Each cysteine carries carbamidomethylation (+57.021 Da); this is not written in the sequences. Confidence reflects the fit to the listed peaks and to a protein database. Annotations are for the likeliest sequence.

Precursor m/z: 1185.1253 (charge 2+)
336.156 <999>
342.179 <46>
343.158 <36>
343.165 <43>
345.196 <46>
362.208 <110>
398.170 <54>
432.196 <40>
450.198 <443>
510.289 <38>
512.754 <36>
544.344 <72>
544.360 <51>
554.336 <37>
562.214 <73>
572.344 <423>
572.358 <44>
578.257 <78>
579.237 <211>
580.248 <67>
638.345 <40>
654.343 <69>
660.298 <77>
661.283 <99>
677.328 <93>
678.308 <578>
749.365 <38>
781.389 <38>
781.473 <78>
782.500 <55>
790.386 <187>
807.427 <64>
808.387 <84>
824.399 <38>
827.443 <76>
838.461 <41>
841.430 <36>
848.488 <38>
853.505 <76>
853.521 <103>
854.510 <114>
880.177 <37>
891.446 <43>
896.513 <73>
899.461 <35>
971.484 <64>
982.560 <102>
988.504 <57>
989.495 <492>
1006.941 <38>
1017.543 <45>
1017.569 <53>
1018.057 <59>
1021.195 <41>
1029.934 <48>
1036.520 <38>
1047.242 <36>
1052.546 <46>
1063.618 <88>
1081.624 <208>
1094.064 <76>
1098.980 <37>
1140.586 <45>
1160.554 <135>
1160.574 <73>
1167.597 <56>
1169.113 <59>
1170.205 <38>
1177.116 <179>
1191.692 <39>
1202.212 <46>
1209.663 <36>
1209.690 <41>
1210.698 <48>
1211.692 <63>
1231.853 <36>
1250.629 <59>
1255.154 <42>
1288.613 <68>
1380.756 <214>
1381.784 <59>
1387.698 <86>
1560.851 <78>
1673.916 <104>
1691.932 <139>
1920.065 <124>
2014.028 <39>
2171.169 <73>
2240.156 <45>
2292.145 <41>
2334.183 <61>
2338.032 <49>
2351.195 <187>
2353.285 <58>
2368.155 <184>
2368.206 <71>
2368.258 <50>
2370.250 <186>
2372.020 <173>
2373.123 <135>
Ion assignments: y3 +PGY 336.16; y4 +N 450.20; y5 +Q[Deamidated] 579.24; y6 +V 678.31; y9 +PTI 989.50; y11 +GN 1160.55; y12 +Q 1288.61; y13 +V 1387.70; b3 +FTL 362.21; b5 +PI 572.34; b8 +PLA 853.52; b9 +E 982.56; b10 +V 1081.62; b11 +Q 1209.69; b13 +GN 1380.76; b16 +PTI 1691.93; b18 +VQ[Deamidated] 1920.07; y5-17 562.21; y6-17 661.28; y9-18 971.48; b5-18 554.34; b10-18 1063.62; b11-18 1191.69; b15-18 1560.85; b16-18 1673.92; b21-17 2171.17; int(PLAEV) 510.29; int(PLAEVQ) 638.35; int(PTIVQ[Deamidated]N) 654.34; b11 13C 1210.70; b11 13C2 1211.69
Interpretation: FTLPIPLAEVQGNPTIVQ[Deamidated]NPGY
ID confidence: 95%
Not ruled out: none found
Modifications: deamidation on Q18
Chemical formula: C110H169N25O33
Monoisotopic mass: 2368.2315 Da
Mass error: +1.9 ppm
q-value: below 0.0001
Precursor neutral mass: 2368.236 Da
Order not fixed by the main ion series: F1-L3, P4-I5, P6-A8, G12-N13, P14-I16, P20-Y22

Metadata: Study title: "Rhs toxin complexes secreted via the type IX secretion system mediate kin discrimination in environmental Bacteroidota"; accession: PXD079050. organism=Chryseobacterium nematophagum. Conditions of this sample: material: culture supernatant (secreted proteins); genotype: wild type; time: overnight culture; extract: TCA precipitation. The sample was digested using trypsin. The instrument was timsTOF HT.